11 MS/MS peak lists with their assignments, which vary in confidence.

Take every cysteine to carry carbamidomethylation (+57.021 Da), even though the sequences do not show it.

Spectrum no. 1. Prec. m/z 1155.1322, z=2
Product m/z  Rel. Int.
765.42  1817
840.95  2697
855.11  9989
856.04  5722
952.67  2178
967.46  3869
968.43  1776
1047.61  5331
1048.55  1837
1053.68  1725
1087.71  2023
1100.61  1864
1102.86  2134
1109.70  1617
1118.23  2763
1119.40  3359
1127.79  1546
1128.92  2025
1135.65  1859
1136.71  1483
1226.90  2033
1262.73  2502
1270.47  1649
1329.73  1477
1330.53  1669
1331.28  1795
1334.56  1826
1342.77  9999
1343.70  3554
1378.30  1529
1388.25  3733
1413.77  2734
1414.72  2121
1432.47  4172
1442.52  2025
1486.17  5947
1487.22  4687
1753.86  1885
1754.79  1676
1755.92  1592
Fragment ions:
765.42: y7
1047.61: y10 +PGQ
1342.77: y13 +PVV
1413.77: y14 +A
967.46: b12
1262.73: b15 +PVV
1135.65: a14
968.43: b12 isotope
1048.55: y10 isotope
1343.70: y13 isotope
1414.72: y14 isotope
Possible identities:
  APSGIVATGAAAPVVPGQPLPDAPR, very likely, 90%

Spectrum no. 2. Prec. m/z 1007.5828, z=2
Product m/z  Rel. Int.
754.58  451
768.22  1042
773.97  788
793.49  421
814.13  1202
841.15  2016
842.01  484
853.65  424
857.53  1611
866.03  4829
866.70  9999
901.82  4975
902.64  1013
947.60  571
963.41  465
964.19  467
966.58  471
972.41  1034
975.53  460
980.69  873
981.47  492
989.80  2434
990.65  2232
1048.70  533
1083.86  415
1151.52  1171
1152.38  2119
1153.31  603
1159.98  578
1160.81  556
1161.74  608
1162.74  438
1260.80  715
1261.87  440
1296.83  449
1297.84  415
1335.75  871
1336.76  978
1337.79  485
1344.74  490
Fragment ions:
947.60: y8
1048.70: y9 +T
1161.74: y10 +L
1260.80: y11 +V
866.03: y15++
901.82: y16++ +A
754.58: b7
853.65: b8 +V
966.58: b9 +L
1296.83: b12 +TTQ
1162.74: y10 isotope
1261.87: y11 isotope
1297.84: b12 isotope
Possible identities:
  LVAPPLYVLTTQTLDKNK, very likely, 90%

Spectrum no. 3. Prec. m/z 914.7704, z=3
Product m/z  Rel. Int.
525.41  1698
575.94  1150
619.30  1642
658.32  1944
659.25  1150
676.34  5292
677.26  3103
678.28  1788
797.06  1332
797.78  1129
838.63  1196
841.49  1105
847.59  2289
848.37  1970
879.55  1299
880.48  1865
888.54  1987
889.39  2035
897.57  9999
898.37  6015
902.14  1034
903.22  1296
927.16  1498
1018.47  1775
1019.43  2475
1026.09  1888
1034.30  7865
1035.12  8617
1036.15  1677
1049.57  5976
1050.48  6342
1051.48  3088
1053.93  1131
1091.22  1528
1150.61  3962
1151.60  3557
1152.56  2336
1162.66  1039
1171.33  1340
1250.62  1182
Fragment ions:
619.30: y5
1049.57: y9
525.41: y9++
1150.61: y10 +T
575.94: y10++
1034.30: y20++
676.34: b6
797.06: b16++
847.59: b17++ +T
1162.66: b23++
658.32: b6-H2O
838.63: b17-H2O++
1151.60: y10 isotope
Possible identities:
  ATMVCIPTTSGTGSEVTPFSVVTDER, toss-up, 60%
  another sequence or form, toss-up, 40%

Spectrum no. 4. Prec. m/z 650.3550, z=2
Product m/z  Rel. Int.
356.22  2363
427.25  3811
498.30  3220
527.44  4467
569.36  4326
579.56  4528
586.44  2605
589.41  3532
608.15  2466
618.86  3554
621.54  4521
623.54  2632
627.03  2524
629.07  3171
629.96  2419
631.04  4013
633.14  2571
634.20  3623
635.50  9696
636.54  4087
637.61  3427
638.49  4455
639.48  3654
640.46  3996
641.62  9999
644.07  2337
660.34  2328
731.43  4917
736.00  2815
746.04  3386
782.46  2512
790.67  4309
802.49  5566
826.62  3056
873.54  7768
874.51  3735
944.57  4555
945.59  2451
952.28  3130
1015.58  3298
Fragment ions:
589.41: y6
660.34: y7 +A
731.43: y8 +A
802.49: y9 +A
873.54: y10 +A
944.57: y11 +A
1015.58: y12 +A
579.56: y14++ +AA
356.22: b5
427.25: b6 +A
498.30: b7 +A
569.36: b8 +A
640.46: b9 +A
782.46: b11 +AA
641.62: p-H2O++
874.51: y10 isotope
945.59: y11 isotope
Possible identities:
  AAAAAAAAAAAAGDKK, near certain, 99%

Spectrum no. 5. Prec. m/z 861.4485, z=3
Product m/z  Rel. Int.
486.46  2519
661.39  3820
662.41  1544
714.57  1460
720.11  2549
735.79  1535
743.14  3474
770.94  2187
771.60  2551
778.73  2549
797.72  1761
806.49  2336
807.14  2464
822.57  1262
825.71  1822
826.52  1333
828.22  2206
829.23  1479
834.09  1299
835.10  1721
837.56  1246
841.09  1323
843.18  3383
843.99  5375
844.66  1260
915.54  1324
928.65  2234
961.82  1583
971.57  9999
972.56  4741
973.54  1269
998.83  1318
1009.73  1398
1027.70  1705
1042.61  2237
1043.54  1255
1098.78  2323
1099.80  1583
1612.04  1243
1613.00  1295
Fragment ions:
661.39: y7
971.57: y11
486.46: y11++
1042.61: y12 +A
714.57: y17++
743.14: y18++ +G
778.73: y19++ +A
828.22: y20++ +V
998.83: y23++ +LDL
928.65: b9
1027.70: b10 +V
1098.78: b11 +A
735.79: b16++
770.94: b17++ +A
1612.04: b18 +A
806.49: b18++
961.82: b22++
1009.73: b10-H2O
797.72: b18-H2O++
662.41: y7 isotope
972.56: y11 isotope
1043.54: y12 isotope
1099.80: b11 isotope
1613.00: b18 isotope
Possible identities:
  TIVTTALDLVAGGGEAAAPAAAGPGSSEK, very likely, 90%

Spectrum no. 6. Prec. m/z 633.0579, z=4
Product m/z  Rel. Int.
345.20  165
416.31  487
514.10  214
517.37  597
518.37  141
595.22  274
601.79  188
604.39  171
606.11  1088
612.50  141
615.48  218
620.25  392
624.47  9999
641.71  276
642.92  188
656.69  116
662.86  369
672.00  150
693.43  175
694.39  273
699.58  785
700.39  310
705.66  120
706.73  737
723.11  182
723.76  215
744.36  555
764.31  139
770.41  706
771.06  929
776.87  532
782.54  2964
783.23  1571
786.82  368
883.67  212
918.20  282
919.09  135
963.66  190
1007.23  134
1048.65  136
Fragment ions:
416.31: y4
517.37: y5 +T
662.86: y17+++
782.54: y20+++ +DIM
883.67: b15++
518.37: y5 isotope
Possible identities:
  ALDIMFLLHAEHEMNCSTAAVR, very likely, 90%

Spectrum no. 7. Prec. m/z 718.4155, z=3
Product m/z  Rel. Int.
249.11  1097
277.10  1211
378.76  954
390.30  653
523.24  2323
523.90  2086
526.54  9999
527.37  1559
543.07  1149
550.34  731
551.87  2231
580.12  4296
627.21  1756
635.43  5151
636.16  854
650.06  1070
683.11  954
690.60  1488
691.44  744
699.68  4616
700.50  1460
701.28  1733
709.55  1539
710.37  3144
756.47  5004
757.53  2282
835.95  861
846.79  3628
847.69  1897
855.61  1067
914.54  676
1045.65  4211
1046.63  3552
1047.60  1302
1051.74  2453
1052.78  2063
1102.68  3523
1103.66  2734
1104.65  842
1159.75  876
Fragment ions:
756.47: y7
378.76: y7++
855.61: y8 +V
1051.74: y10 +PV
526.54: y10++
1102.68: b11
551.87: b11++
650.06: b13++ +PV
699.68: b14++ +V
543.07: b11-H2O++
690.60: b14-H2O++
757.53: y7 isotope
1052.78: y10 isotope
1103.66: b11 isotope
Possible identities:
  KFIQGTIADGAPVVPISAQLK, very likely, 90%

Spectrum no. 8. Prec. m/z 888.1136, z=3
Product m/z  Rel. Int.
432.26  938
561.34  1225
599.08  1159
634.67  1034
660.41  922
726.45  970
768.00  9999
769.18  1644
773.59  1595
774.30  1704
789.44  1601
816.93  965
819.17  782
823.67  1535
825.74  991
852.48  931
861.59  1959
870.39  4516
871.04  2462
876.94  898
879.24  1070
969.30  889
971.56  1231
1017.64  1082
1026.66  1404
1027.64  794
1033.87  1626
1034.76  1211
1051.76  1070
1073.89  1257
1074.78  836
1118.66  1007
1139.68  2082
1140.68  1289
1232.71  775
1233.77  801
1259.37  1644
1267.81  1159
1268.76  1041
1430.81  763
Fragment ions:
432.26: y4
561.34: y5 +E
660.41: y6 +V
789.44: y7 +E
1017.64: y9 +EV
1118.66: y10 +T
1232.71: y11 +N
819.17: y15++
969.30: y18++ +TQA
726.45: b9
1026.66: b12 +TQA
1139.68: b13 +I
599.08: b14++ +G
1267.81: b15 +A
634.67: b15++
1430.81: b16 +Y
823.67: b18++ +NT
1051.76: b22++
879.24: b19-H2O++
1027.64: b12 isotope
1140.68: b13 isotope
1268.76: b15 isotope
Possible identities:
  VAAGEAGGITQAIGAYNTEVEVEGEVK, very likely, 90%

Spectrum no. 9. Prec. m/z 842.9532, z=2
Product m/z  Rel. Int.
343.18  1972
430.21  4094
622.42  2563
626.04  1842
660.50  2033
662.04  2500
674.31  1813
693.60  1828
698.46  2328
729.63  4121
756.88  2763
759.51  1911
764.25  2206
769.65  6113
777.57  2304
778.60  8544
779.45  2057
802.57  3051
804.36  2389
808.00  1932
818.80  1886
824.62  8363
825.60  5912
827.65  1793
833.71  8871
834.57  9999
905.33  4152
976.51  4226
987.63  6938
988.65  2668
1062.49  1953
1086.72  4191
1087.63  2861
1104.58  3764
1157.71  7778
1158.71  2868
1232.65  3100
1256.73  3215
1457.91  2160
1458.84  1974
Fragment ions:
660.50: y8
802.57: y10 +AA
987.63: y12 +NA
1086.72: y13 +V
1157.71: y14 +A
1256.73: y15 +V
1457.91: y18 +SGG
729.63: y18++
698.46: b8
833.71: p-H2O++
988.65: y12 isotope
1087.63: y13 isotope
1158.71: y14 isotope
1458.84: y18 isotope
Possible identities:
  VQSGGVAVNAAAAAAAASAK, very likely, 90%

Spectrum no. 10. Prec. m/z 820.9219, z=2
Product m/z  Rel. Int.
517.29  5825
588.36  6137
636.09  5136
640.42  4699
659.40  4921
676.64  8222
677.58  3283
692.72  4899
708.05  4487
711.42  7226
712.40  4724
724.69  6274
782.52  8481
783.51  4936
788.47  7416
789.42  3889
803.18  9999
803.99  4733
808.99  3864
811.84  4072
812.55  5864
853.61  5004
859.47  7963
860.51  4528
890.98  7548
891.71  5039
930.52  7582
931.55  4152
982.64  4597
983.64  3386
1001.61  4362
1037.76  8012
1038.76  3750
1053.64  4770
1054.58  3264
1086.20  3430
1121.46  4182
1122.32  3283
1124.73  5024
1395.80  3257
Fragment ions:
517.29: y5
588.36: y6 +A
659.40: y7 +A
788.47: y8 +E
859.47: y9 +A
930.52: y10 +A
1001.61: y11 +A
640.42: b9
711.42: b10 +A
782.52: b11 +A
853.61: b12 +A
982.64: b13 +E
1053.64: b14 +A
1124.73: b15 +A
1395.80: b18 +EAA
811.84: p-H2O++
783.51: b11 isotope
789.42: y8 isotope
860.51: y9 isotope
931.55: y10 isotope
983.64: b13 isotope
1054.58: b14 isotope
Possible identities:
  AAAAAAAAAAAAEAAEAAAR, very likely, 90%

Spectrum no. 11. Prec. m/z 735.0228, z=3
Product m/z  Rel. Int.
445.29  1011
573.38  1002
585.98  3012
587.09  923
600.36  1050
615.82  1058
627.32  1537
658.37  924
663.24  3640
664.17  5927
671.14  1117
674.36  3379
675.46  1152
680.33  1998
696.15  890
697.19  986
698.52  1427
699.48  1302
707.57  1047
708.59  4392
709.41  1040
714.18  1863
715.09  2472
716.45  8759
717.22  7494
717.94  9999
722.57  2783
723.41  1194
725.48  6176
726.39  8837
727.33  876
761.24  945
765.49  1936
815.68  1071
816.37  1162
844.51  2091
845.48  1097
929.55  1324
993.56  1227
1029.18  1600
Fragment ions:
445.29: y4
573.38: y5 +Q
674.36: y6 +T
844.51: y8 +GI
615.82: b11++
680.33: b12++ +E
708.59: b13++ +G
765.49: b14++ +I
929.55: b17++ +TQV
993.56: b18++ +Q
1029.18: b19++ +A
675.46: y6 isotope
845.48: y8 isotope
Possible identities:
  DGTEVTHEDFVEGITQVQAK, very likely, 90%

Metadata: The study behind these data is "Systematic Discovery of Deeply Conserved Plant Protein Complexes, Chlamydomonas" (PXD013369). The sample was taken from Chlamydomonas reinhardtii. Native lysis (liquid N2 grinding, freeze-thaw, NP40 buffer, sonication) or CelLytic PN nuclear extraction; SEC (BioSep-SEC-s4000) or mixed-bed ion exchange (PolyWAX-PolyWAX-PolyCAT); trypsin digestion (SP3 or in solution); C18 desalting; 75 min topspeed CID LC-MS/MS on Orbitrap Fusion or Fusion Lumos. The proteins had been digested by trypsin. Expect fragment mass errors of up to 0.5 m/z.